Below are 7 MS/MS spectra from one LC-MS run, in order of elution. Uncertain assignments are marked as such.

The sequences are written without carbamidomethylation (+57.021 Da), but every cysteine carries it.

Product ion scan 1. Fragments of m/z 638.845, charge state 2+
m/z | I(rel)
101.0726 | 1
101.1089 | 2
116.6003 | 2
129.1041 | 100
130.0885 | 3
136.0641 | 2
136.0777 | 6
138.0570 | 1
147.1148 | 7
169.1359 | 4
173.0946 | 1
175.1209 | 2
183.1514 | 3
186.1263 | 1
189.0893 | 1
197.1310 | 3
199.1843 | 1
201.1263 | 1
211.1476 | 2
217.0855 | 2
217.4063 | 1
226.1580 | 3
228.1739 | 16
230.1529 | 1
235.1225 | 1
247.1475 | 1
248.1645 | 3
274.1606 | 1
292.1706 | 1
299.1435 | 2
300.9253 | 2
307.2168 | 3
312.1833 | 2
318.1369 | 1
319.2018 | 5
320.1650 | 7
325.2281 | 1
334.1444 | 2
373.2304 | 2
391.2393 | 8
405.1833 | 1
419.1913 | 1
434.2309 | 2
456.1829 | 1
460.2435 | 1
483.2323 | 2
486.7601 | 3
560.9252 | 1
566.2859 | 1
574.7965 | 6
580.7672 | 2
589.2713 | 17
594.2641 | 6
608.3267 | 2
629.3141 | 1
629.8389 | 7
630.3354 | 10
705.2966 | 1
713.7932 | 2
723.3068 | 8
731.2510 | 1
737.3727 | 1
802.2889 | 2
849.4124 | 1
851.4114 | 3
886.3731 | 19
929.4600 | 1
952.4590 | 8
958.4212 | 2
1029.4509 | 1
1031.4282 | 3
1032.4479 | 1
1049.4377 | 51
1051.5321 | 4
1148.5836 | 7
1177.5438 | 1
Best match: KPVTNENATFR
Posterior probability: 90%
Other contenders: none
Calculated mass: 1275.6571 Da; Bonds covered: 7 of 10; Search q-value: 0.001; Taxon: Carnobacterium divergens
Fragment assignments:
- a1, 101.1089
- y1, 175.1209
- b2, 226.1580
- b3-H2O, 307.2168
- b3, 325.2281
- y10-NH3^2, 566.2859
- y10^2, 574.7965
- y5, 608.3267
- precursor-H2O^2, 629.8389
- precursor-NH3^2, 630.3354
- y6, 737.3727
- y7, 851.4114
- y8, 952.4590
- y9, 1051.5321
- y10, 1148.5836
Another precursor seems to contribute: VKYYECDATK, charge 2, m/z 638.81; its peaks: y1 147.1148, b2 228.1739, y2 248.1645, y3 319.2018, b3 391.2393, y4 434.2309, y5 594.2641, y6 723.3068, y7 886.3731, b8 1029.4509, y8 1049.4377

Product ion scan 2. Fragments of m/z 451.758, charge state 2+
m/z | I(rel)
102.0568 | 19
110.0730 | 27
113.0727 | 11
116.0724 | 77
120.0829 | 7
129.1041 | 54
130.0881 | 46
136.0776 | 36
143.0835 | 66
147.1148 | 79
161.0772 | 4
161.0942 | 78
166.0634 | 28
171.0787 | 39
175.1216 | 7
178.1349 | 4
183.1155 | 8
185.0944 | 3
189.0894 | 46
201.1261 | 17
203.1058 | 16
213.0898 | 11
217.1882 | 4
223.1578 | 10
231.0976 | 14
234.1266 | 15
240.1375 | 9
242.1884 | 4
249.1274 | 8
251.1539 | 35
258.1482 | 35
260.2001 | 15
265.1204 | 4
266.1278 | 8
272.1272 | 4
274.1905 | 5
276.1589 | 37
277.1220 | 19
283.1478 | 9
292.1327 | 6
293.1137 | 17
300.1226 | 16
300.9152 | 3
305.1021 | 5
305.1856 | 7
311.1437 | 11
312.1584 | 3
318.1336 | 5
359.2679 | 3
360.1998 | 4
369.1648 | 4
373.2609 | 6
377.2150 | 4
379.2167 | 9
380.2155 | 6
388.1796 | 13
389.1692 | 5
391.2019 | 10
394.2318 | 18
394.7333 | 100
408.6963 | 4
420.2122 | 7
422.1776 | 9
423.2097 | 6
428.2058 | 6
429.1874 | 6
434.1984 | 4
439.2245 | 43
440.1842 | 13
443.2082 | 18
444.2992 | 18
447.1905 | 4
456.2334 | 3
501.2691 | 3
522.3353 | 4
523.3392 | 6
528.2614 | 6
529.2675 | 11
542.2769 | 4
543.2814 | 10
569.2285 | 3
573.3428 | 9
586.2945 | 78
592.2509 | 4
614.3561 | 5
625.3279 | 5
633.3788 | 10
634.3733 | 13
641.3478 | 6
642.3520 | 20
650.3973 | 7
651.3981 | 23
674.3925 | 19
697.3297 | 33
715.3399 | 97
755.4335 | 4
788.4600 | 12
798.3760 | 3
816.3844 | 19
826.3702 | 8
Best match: EVTEAVVR
Posterior probability: 90%
Other contenders: none
Calculated mass: 901.4869 Da; Bonds covered: 6 of 7; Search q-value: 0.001
Fragment assignments:
- a1, 102.0568
- y1, 175.1216
- a2, 201.1261
- y2, 274.1905
- b3-H2O, 312.1584
- y3, 373.2609
- y4, 444.2992
- y5, 573.3428
- y6, 674.3925

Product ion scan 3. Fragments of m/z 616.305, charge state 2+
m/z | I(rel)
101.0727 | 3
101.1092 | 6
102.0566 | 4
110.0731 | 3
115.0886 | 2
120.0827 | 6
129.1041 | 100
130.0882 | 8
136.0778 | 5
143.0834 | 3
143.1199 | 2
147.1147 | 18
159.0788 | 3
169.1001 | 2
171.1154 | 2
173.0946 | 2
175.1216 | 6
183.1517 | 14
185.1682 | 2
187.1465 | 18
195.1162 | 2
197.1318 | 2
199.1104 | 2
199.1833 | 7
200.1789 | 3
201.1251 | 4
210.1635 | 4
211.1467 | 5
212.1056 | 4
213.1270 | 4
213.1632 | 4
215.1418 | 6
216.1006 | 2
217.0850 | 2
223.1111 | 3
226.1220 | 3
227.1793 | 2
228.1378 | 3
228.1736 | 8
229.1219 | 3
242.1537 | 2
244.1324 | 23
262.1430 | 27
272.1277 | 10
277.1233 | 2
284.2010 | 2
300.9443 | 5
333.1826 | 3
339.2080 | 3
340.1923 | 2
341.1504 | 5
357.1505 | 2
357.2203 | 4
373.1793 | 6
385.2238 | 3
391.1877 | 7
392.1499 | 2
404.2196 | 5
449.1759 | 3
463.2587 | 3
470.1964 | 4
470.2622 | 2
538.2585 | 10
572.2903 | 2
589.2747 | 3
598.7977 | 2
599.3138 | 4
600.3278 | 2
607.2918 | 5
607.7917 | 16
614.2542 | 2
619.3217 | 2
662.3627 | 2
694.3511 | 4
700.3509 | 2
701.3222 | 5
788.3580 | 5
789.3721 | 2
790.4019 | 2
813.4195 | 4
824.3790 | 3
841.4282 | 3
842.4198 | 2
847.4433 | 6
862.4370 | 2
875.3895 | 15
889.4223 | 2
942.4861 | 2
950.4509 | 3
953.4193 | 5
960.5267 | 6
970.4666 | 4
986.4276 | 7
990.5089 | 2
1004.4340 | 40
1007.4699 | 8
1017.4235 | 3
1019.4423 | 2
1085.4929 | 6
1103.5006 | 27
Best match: KVESSYFEDK
Posterior probability: 99%
Other contenders: none
Calculated mass: 1230.5768 Da; Bonds covered: 9 of 9; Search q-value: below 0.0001; Taxon: Carnobacterium divergens
Fragment assignments:
- a1, 101.1092
- imm. E, 102.0566
- imm. F, 120.0827
- y1-H2O, 129.1041
- y1-NH3, 130.0882
- imm. Y, 136.0778
- y1, 147.1147
- a2, 200.1789
- VE-CO internal, 201.1251
- b2-H2O, 210.1635
- b2-NH3, 211.1467
- ES internal, 217.0850
- b2, 228.1736
- VE internal, 229.1219
- y2-H2O, 244.1324
- y2, 262.1430
- FE internal, 277.1233
- b3-H2O, 339.2080
- b3-NH3, 340.1923
- b3, 357.2203
- y3-H2O, 373.1793
- y3, 391.1877
- FED internal, 392.1499
- y4, 538.2585
- precursor-NH3^2, 607.7917
- b6, 694.3511
- y5, 701.3222
- y6, 788.3580
- a7, 813.4195
- b7, 841.4282
- y7, 875.3895
- b8, 970.4666
- y8-H2O, 986.4276
- y8, 1004.4340
- b9, 1085.4929
- y9, 1103.5006

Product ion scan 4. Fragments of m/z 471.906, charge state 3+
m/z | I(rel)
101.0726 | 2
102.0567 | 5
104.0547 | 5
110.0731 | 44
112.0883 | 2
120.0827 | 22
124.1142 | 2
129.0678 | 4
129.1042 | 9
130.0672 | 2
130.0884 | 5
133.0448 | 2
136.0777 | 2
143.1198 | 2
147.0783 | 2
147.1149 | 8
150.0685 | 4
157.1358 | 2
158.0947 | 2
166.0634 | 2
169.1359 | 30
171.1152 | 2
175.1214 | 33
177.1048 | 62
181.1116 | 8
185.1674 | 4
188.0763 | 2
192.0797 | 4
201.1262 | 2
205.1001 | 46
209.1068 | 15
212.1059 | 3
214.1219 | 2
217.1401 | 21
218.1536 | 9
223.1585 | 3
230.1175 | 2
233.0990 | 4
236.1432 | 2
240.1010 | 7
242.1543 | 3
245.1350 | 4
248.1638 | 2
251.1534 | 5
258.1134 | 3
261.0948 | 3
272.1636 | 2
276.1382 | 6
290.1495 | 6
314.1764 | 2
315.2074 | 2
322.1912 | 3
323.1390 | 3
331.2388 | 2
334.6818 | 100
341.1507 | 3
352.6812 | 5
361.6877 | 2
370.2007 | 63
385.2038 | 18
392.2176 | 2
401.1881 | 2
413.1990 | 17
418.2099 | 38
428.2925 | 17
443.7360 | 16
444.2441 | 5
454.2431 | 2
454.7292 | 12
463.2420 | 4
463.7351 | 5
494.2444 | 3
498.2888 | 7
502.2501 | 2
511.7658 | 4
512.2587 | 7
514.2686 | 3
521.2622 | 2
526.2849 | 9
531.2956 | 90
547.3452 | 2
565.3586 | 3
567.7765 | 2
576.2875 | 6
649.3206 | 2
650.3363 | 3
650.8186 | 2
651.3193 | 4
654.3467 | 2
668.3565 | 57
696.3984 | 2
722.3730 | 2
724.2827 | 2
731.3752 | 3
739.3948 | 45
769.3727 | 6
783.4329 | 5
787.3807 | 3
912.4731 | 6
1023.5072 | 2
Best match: LMEQESMHPIAK
Posterior probability: 90%
Other contenders: none
Calculated mass: 1412.6792 Da; Bonds covered: 10 of 11; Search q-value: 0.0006
Fragment assignments:
- imm. Q, 101.0726
- imm. E, 102.0567
- imm. M, 104.0547
- imm. H, 110.0731
- y1-H2O, 129.1042
- y1-NH3, 130.0884
- y1, 147.1149
- y2-NH3, 201.1262
- a2, 217.1401
- y2, 218.1536
- b2, 245.1350
- y3, 331.2388
- y7^2, 392.2176
- y4, 428.2925
- y9-H2O^2, 511.7658
- y9-NH3^2, 512.2587
- y5, 565.3586
- y10-H2O^2, 576.2875
- y11^2, 650.8186
- y6, 696.3984
- y7, 783.4329
- y8, 912.4731
- y9-NH3, 1023.5072

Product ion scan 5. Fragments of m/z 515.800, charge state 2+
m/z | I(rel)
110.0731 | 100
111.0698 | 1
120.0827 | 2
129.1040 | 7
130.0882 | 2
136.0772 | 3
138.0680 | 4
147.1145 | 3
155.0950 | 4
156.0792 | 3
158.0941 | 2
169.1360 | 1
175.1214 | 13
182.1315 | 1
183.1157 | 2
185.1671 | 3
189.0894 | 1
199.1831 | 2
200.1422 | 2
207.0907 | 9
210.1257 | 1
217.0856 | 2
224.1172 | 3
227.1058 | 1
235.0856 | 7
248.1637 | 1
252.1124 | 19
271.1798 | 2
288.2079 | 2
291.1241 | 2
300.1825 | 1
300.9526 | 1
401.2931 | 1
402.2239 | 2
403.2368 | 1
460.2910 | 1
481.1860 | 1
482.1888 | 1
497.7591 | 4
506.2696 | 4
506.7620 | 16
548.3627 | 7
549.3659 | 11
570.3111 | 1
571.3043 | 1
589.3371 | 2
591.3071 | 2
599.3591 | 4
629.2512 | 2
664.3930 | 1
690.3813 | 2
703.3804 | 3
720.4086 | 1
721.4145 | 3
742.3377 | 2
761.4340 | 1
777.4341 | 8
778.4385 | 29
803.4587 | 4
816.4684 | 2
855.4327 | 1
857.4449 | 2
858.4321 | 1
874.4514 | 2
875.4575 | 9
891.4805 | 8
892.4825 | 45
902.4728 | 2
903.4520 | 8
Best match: KELAEELAK
Posterior probability: 60%
Other contenders: QVIVEDVTK - 15%
More than one peptide fits the precursor and some of the fragments.
Fragment assignments, taking the likeliest candidate:
- y1-H2O, 129.1040
- y1-NH3, 130.0882
- y1, 147.1145
- b5, 571.3043
- y8, 902.4728

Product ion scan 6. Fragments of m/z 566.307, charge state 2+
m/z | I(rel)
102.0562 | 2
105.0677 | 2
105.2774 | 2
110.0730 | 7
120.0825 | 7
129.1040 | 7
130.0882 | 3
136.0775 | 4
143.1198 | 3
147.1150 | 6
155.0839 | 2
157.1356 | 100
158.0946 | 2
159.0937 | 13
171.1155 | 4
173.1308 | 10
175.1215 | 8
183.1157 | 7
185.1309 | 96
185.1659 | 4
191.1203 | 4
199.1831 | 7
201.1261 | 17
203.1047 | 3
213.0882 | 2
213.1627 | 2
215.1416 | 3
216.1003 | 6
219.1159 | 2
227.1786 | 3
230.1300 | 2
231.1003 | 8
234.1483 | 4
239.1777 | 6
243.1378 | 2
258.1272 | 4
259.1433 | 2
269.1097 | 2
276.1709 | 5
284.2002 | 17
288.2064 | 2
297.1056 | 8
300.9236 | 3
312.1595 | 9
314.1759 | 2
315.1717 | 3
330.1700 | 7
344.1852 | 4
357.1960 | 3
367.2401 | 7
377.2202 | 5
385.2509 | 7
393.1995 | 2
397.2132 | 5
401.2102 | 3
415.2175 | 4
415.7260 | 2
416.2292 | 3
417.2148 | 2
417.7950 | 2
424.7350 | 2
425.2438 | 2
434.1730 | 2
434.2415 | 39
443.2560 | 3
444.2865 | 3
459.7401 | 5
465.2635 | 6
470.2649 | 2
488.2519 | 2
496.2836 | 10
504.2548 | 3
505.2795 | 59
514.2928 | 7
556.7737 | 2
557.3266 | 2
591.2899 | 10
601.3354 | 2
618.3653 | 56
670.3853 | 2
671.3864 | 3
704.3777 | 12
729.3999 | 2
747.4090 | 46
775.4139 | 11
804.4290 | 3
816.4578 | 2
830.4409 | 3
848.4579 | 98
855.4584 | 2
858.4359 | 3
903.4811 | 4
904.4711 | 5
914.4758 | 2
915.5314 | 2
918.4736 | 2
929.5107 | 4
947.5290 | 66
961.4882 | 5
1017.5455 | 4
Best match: VAWALSNQSR
Posterior probability: 90%
Other contenders: none
Calculated mass: 1130.5833 Da; Bonds covered: 6 of 9; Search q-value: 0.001; Taxon: Carnobacterium divergens
Fragment assignments:
- a2, 143.1198
- y1-NH3, 158.0946
- imm. W, 159.0937
- b2, 171.1155
- y1, 175.1215
- y6-NH3^2, 344.1852
- b3, 357.1960
- y4, 504.2548
- y5, 591.2899
- y6, 704.3777
- y7, 775.4139
- y8, 961.4882
Another precursor seems to contribute: AIVTEIAGTTR, charge 2, m/z 566.33; its peaks: b2 185.1309, y2 276.1709, b3 284.2002, y3 377.2202, b4 385.2509, y4 434.2415, y5 505.2795, b5 514.2928, y6 618.3653, y7 747.4090, y8 848.4579, y9 947.5290

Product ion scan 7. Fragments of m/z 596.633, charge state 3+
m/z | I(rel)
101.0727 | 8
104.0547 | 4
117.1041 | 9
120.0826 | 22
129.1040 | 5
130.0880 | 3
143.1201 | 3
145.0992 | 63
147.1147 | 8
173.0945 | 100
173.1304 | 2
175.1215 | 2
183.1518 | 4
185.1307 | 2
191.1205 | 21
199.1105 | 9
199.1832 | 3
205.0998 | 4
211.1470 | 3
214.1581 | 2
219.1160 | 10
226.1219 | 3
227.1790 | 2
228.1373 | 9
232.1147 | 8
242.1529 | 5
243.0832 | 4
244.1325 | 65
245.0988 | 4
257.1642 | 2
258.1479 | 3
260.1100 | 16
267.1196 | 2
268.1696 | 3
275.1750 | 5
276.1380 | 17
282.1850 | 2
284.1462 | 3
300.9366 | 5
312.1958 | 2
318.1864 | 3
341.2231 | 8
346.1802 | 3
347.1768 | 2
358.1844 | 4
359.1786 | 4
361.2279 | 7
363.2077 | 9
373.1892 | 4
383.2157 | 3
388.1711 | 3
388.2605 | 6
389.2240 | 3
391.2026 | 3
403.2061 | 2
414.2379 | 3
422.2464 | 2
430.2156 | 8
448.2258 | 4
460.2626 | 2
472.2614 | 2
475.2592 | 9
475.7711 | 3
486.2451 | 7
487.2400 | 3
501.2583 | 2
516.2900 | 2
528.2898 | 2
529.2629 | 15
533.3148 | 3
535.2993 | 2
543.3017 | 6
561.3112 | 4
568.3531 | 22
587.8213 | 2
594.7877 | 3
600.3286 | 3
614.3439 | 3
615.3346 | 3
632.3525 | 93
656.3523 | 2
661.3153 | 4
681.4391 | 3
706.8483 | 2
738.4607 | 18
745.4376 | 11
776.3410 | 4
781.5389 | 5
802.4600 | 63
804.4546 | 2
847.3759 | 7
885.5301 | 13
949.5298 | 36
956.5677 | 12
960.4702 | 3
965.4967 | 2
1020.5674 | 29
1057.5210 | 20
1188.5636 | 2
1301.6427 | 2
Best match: VCVQLMPLADADHYR
Posterior probability: 90%
Other contenders: none
Calculated mass: 1786.8495 Da; Bonds covered: 10 of 14; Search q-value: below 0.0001
Fragment assignments:
- imm. Q, 101.0727
- imm. M, 104.0547
- y1, 175.1215
- a2, 232.1147
- b2, 260.1100
- b3, 359.1786
- b4, 487.2400
- y9^2, 529.2629
- y10^2, 594.7877
- b5, 600.3286
- y5, 661.3153
- y12-NH3^2, 706.8483
- y6, 776.3410
- y7, 847.3759
- y8, 960.4702
- y9, 1057.5210
- y10, 1188.5636
- y11, 1301.6427
Another precursor seems to contribute: TAAFGLPM[Oxidation]LQK, charge 2, m/z 596.83; its peaks: y1 147.1147, b2 173.0945, b3 244.1325, y2 275.1750, y3 388.2605, b4 391.2026, b5 448.2258, y4 535.2993, b6 561.3112, y5 632.3525, y6 745.4376, y7 802.4600, y8 949.5298, y9 1020.5674

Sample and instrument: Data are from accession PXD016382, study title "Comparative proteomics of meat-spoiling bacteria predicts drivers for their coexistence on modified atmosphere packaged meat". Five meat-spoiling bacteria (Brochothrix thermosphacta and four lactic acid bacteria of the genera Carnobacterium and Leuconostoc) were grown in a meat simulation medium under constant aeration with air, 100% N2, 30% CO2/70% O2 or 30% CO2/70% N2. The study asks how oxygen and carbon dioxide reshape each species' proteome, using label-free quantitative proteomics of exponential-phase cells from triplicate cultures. Proteolysis: trypsin. The spectra come from Q Exactive HF-X, and fragmentation was by HCD.